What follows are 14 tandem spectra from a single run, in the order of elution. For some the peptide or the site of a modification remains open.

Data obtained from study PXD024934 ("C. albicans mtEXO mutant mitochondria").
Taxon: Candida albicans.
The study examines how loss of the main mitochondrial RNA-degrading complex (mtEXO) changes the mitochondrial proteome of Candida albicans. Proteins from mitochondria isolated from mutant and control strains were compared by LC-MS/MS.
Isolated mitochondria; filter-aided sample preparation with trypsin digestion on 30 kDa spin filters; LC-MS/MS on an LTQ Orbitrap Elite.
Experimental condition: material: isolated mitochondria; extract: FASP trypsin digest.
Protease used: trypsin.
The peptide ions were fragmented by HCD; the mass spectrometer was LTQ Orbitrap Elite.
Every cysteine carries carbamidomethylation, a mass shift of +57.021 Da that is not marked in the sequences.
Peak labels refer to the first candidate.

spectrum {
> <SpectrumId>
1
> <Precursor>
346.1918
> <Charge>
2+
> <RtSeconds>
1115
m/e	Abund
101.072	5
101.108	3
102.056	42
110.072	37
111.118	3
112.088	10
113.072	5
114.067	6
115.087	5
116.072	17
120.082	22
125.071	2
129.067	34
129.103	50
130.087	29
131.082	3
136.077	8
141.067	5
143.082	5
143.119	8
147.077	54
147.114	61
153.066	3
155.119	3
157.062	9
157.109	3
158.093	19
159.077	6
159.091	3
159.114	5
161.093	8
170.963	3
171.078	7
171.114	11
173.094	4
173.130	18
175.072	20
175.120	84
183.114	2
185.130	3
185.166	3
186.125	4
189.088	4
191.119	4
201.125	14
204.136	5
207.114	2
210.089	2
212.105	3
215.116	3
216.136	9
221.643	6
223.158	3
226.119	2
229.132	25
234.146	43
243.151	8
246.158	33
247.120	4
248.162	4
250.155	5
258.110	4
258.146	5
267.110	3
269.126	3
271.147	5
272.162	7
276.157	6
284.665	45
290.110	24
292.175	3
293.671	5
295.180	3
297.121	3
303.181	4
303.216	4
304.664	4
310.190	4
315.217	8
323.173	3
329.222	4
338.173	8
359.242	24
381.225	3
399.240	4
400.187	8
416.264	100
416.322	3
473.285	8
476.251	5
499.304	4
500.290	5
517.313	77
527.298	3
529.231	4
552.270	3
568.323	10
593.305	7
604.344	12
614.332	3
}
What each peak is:
y1 +R 175.120
y2 +A 246.158
y3 +I 359.242
y4 +G 416.264
y5 +T 517.313
y6 +S 604.344
b2 +SS 175.072
y1-H2O 157.109
y1-NH3 158.093
y2-NH3 229.132
y4-NH3 399.240
y5-H2O 499.304
y5-NH3 500.290
y5-H2O²⁺ 250.155
y6-H2O²⁺ 293.671
b2-H2O 157.062
b3-H2O 258.110
a2 147.077
int. TGI 272.162
R-NH3 immonium 112.088
Proposed peptide: SSTGIAR (98%)
Modifications: none

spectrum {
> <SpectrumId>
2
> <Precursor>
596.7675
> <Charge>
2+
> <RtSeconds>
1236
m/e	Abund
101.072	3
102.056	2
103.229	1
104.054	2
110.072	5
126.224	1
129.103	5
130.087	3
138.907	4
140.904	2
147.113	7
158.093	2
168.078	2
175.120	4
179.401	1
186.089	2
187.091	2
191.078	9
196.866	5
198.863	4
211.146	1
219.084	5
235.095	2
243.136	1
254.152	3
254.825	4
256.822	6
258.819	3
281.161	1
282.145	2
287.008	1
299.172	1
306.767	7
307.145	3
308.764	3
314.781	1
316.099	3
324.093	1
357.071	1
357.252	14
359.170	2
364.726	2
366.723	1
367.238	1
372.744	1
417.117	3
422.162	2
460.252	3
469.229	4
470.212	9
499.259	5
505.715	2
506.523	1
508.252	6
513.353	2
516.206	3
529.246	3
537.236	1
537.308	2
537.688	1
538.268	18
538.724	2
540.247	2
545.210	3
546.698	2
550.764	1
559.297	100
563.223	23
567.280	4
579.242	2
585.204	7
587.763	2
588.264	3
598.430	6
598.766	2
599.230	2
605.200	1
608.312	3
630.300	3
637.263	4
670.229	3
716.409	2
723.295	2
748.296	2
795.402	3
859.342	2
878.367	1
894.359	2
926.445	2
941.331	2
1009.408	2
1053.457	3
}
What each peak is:
y1 +K 147.113
y2 +C 307.145
y5 +SDQ 637.263
y7 +EQ 894.359
b2 +QG 186.089
b3 +L 299.172
y1-H2O 129.103
y1-NH3 130.087
y6-NH3 748.296
b2-H2O 168.078
b3-H2O 281.161
b3-NH3 282.145
b5-H2O 538.268
a1 101.072
a2 158.093
precursor-H2O²⁺ 587.763
E immonium 102.056
precursor-H2O²⁺+i 588.264
Proposed peptide: QGLEQSDQCK (65%); alternatively something else (35%)

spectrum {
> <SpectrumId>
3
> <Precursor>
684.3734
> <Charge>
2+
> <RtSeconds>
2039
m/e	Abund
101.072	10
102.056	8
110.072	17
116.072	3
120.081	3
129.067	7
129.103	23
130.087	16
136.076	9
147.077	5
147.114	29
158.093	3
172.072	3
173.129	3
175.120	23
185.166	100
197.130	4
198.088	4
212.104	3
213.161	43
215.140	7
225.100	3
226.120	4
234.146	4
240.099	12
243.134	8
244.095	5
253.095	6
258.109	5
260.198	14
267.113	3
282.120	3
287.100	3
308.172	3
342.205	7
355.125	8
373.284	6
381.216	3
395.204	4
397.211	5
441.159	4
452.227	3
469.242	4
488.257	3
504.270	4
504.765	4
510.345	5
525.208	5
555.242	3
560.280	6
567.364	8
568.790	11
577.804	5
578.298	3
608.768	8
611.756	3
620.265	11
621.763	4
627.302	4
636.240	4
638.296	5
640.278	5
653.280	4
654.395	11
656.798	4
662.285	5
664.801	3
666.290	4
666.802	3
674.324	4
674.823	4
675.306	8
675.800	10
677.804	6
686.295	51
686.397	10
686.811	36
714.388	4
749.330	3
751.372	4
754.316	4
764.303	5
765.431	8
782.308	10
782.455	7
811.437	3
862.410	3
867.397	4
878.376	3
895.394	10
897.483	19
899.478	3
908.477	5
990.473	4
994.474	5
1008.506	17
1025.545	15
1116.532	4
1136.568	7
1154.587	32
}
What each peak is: -
Proposed peptide: no confident match

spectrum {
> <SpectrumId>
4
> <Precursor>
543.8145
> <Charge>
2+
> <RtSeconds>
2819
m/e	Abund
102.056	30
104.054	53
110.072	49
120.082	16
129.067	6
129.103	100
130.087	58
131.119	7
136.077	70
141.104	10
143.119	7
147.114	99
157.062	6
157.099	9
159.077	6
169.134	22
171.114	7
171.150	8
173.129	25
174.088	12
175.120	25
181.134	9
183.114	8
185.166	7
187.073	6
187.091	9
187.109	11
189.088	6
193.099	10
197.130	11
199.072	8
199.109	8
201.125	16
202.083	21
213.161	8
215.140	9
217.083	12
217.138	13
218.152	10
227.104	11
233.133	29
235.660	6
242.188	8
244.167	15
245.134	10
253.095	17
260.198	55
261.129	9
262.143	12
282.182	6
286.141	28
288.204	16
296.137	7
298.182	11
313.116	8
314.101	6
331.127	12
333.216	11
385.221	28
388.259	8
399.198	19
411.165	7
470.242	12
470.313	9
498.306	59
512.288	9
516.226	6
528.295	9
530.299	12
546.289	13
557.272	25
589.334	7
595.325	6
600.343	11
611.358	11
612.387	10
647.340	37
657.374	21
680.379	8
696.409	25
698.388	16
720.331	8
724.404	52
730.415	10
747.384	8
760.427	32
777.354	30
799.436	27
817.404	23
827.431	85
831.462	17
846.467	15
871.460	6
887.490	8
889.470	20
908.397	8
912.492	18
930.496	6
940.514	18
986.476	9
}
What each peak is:
y1 +K 147.114
y2 +I 260.198
y6 760.427
b2 +VL 213.161
b6 698.388
b7 +E 827.431
b8 +I 940.514
y1-H2O 129.103
y1-NH3 130.087
y2-H2O 242.188
b6-H2O 680.379
a2 185.166
a7 799.436
E immonium 102.056
Proposed peptide: VLNKENEIK (60%); alternatively something else (40%)
Apparently also in the isolation window: IRDIPEMGYSAHDK (3+), giving y2 262.143, b3 385.221, y3 399.198, y4 470.242, b4 498.306, y5 557.272, y6 720.331, b6 724.404, y7 777.354, y8 908.397

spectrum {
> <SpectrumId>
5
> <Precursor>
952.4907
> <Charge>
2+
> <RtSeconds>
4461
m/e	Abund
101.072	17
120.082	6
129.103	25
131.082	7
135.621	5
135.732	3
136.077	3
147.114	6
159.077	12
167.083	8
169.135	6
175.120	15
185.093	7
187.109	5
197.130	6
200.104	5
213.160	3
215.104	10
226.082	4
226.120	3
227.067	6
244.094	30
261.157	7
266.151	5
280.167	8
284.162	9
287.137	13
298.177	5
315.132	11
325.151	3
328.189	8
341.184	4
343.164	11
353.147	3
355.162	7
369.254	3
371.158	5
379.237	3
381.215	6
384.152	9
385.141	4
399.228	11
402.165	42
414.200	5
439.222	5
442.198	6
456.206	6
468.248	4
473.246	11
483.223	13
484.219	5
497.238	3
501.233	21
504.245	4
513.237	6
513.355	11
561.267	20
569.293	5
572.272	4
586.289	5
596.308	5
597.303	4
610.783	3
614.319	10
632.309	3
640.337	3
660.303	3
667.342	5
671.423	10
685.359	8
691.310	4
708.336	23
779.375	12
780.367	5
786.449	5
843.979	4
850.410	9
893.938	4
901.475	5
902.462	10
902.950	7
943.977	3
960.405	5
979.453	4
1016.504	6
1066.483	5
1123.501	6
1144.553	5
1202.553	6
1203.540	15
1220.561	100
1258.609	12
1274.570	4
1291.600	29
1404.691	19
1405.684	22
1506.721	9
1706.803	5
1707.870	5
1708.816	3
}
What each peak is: -
Proposed peptide: unidentified
Part of the spectrum fits: SAQDVLAPGSEAAFGNENK (2+), giving y1 147.114, b2 159.077, y2 261.157, b3 287.137, b4 402.165, b5 501.233, y4 504.245, y5 561.267, b6 614.319, y6 708.336, y8 850.410, y9 979.453, y10 1066.483, y11 1123.501, y12 1220.561, y13 1291.600

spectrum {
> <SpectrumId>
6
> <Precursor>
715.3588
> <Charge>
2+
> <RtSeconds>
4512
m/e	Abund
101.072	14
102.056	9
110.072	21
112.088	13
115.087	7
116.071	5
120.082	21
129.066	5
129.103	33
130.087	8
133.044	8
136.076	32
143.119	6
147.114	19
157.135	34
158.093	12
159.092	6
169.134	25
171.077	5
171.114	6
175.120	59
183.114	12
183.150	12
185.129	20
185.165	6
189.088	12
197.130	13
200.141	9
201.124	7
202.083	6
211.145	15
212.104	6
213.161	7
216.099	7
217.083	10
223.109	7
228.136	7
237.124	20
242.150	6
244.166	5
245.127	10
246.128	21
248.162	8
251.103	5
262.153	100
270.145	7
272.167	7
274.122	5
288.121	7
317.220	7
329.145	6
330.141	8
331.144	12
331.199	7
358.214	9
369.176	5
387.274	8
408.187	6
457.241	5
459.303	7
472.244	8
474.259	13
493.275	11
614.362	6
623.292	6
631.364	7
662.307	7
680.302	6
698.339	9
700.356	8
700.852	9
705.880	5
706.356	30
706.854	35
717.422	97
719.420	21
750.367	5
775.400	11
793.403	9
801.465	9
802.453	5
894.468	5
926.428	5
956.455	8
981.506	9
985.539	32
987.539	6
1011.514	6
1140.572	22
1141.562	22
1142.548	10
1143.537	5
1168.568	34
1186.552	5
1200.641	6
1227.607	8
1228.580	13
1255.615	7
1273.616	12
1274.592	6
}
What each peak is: -
Proposed peptide: unknown

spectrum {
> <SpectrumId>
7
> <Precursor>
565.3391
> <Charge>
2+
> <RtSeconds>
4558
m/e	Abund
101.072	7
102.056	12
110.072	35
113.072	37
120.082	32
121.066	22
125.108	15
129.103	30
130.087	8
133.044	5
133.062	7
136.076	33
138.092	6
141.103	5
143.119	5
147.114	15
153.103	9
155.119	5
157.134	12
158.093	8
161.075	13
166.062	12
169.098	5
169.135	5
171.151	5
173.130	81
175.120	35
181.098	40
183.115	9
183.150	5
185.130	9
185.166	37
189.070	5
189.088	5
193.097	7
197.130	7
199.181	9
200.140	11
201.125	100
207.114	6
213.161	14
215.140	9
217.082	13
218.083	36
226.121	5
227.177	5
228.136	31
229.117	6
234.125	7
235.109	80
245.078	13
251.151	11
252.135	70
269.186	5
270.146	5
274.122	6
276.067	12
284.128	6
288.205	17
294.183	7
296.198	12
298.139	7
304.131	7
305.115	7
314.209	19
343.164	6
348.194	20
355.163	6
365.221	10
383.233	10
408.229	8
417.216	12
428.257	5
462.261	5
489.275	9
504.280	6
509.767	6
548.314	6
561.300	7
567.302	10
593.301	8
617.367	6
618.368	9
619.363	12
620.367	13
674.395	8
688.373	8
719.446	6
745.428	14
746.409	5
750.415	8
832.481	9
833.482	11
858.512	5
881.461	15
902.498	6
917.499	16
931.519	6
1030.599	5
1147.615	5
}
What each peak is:
y1 +R 175.120
y2 +I 288.205
y6 745.428
b2 +TV 201.125
b3 +I 314.209
y1-NH3 158.093
b2-H2O 183.115
b3-H2O 296.198
a2 173.130
Q immonium 101.072
Proposed peptide: TVIAQKNSIR (90%)
Modifications: none

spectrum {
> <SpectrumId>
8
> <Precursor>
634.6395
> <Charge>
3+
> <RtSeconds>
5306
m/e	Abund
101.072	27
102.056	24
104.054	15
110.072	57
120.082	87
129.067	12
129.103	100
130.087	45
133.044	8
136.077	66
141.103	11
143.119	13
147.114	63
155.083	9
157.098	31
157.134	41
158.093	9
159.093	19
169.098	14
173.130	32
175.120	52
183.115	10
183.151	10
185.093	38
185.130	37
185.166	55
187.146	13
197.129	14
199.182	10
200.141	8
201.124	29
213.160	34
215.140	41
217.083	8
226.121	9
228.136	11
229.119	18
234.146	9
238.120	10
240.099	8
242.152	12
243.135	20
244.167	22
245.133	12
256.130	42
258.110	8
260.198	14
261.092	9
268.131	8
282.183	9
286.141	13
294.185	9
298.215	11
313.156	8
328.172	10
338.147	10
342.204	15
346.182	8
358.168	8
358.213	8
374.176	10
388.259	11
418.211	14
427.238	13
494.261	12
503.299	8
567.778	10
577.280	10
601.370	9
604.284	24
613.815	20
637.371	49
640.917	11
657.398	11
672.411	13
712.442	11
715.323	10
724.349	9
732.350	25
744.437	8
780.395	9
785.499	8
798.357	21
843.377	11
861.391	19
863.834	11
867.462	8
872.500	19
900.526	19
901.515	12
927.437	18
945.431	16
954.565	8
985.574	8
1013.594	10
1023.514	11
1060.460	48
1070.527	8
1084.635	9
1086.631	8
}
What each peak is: -
Proposed peptide: no confident match

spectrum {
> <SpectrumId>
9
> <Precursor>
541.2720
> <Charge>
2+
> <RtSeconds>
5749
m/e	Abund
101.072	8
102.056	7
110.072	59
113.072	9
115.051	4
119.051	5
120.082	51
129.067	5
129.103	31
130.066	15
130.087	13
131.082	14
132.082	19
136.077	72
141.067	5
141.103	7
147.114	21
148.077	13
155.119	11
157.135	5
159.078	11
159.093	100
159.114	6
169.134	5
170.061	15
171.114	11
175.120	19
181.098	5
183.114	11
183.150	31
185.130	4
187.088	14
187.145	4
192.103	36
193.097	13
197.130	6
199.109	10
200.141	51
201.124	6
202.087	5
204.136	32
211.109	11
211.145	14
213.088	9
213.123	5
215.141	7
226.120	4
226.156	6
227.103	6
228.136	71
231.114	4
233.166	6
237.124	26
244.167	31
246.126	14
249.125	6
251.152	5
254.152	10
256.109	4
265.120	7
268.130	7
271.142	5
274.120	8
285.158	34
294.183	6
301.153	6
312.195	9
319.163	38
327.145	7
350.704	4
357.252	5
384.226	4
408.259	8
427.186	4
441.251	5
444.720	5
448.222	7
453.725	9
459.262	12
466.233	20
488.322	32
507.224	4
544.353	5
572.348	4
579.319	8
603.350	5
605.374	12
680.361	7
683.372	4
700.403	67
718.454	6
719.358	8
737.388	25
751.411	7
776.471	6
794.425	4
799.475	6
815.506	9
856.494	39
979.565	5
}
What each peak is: -
Proposed peptide: unknown

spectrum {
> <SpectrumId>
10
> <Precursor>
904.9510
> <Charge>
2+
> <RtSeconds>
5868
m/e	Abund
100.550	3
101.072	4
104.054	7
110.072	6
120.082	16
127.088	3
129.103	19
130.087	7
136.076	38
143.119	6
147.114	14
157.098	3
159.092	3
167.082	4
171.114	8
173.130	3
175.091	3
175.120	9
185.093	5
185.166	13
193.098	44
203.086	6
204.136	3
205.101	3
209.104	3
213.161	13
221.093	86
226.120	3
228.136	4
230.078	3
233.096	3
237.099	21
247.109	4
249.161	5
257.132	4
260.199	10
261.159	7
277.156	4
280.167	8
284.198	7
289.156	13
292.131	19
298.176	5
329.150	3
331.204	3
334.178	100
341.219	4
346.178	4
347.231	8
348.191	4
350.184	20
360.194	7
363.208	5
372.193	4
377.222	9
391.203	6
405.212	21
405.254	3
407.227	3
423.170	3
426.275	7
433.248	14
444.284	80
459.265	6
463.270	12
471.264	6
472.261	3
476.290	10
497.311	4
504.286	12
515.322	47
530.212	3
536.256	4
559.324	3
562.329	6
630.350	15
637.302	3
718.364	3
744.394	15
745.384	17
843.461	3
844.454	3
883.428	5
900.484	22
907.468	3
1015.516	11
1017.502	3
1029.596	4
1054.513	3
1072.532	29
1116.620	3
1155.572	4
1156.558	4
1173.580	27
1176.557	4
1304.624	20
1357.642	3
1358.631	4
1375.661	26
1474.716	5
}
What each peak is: -
Proposed peptide: unknown

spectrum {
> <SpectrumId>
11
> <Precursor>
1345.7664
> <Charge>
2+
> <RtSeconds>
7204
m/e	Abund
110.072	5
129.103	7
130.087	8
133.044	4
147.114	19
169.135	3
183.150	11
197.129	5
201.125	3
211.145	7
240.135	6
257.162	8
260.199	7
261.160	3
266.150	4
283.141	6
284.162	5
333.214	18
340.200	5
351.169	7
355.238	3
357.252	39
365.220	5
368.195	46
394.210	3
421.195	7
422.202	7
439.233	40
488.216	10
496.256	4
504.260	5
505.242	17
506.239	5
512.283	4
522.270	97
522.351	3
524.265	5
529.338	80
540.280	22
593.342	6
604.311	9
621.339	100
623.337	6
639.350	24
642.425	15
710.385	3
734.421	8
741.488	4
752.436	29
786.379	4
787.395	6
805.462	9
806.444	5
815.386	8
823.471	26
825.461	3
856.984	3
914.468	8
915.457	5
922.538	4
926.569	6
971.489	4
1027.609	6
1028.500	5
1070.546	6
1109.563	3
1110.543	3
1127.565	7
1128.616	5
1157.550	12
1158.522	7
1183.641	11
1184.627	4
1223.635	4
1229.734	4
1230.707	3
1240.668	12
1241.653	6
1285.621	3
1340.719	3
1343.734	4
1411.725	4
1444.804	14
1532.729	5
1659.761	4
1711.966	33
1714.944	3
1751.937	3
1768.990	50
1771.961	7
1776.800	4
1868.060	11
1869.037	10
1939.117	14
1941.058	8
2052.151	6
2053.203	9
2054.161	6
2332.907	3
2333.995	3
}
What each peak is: -
Proposed peptide: none found

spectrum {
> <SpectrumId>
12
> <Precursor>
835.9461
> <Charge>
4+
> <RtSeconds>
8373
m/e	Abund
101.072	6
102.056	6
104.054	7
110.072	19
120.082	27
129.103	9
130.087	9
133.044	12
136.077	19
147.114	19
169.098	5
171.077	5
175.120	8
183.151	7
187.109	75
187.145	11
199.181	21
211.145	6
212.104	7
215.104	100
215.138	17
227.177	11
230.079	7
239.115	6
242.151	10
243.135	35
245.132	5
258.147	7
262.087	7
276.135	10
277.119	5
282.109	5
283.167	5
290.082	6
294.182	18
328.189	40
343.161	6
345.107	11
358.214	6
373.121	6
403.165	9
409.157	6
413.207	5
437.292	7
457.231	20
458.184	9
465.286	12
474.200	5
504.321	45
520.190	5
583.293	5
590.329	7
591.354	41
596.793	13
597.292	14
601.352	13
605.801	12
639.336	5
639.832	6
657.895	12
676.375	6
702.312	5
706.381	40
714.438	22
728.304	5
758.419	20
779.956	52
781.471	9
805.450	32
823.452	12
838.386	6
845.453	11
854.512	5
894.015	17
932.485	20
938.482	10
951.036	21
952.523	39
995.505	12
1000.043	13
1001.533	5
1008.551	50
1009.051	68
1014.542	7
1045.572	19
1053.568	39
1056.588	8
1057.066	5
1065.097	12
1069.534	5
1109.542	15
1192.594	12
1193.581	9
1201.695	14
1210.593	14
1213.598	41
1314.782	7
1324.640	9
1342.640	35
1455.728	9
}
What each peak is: -
Proposed peptide: unidentified
Part of the spectrum fits: DVIECTFVDSPLFK (2+), giving y1 147.114, b2 215.104, y2 294.182, b3 328.189, b4 457.231, y4 504.321, y5 591.354, y6 706.381, y7 805.450, y9 1053.568, y10 1213.598, y11 1342.640, y12 1455.728

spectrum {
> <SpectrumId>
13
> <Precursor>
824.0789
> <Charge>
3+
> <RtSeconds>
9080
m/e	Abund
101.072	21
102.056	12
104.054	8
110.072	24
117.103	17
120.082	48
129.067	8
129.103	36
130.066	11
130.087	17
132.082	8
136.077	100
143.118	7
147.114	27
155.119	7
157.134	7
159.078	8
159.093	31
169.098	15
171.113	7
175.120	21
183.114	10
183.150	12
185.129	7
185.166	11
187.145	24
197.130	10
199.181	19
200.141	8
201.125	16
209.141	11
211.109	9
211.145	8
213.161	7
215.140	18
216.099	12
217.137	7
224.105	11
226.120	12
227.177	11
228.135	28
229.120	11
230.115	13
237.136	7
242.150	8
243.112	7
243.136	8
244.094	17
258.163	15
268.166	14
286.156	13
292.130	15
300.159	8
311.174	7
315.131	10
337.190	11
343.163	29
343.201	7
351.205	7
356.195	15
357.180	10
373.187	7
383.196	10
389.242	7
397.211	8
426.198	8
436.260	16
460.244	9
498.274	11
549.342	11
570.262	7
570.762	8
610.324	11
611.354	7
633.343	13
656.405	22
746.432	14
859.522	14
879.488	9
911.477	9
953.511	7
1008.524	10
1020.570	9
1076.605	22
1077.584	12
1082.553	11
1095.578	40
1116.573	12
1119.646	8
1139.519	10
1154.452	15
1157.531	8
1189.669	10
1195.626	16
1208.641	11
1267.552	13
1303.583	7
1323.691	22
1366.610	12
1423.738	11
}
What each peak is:
y1 +K 147.114
y5 633.343
y6 +I 746.432
b2 +TI 215.140
b10 1157.531
y1-H2O 129.103
y1-NH3 130.087
b2-H2O 197.130
b10-H2O 1139.519
b10-H2O²⁺ 570.262
a2 187.145
int. INQ 356.195
Q immonium 101.072
M immonium 104.054
H immonium 110.072
F immonium 120.082
Y immonium 136.077
b10-H2O²⁺+i 570.762
Proposed peptide: TIIDHDFNNSYYQIINQLMK (90%)
Modifications: none

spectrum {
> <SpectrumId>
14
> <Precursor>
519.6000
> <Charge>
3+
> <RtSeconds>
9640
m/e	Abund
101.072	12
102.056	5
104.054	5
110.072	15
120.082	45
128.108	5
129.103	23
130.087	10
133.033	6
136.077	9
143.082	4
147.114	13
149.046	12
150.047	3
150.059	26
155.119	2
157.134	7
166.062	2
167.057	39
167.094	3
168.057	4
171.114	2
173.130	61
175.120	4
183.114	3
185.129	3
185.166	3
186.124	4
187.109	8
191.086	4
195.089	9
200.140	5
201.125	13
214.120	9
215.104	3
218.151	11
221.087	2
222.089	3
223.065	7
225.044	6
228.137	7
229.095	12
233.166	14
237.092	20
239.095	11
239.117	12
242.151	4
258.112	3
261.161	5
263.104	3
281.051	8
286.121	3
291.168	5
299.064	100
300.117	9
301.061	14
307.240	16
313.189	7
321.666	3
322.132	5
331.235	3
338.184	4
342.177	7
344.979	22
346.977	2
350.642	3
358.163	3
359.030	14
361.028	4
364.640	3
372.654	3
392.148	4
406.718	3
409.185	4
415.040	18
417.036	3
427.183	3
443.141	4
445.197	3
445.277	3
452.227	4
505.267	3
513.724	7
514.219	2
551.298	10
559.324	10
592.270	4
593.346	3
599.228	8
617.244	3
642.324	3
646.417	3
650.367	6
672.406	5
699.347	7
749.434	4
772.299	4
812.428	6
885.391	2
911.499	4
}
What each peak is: -
Proposed peptide: unknown